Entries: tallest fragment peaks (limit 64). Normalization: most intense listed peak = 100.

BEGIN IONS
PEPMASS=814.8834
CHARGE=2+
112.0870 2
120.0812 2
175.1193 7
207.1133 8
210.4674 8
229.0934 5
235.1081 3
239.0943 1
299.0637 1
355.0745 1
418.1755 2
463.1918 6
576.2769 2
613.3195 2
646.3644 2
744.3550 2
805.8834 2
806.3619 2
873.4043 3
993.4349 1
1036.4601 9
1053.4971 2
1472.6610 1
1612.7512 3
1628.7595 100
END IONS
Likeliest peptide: SFNNIYEMANNRR
Certainty: 90%
Modifications: none; Monoisotopic mass: 1627.7525 Da; Precursor mass error: -0.2 ppm; Intensity explained: 85%; Bonds covered: 4 of 12; Precursor neutral mass: 1627.752 Da; Stretches of unproven order: S1-F2, Y6-R12
Identified fragments:
y1 +R: 175.12
y8: 1053.50
b2 +SF: 235.11
b4 +NN: 463.19
b5 +I: 576.28
y5-NH3: 613.32
y6-NH3: 744.36
y7-NH3: 873.40
y8-NH3: 1036.46
a2: 207.11
prec-H2O^2: 805.88
prec-NH3^2: 806.36
prec: 1628.76
Imm-R-NH3: 112.09
Imm-F: 120.08

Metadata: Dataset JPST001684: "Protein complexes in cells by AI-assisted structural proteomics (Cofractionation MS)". The sample was prepared from Bacillus subtilis subsp. subtilis str. 168. Sample details: strain: 168. The proteins were cleaved with trypsin. The instrument was Q Exactive.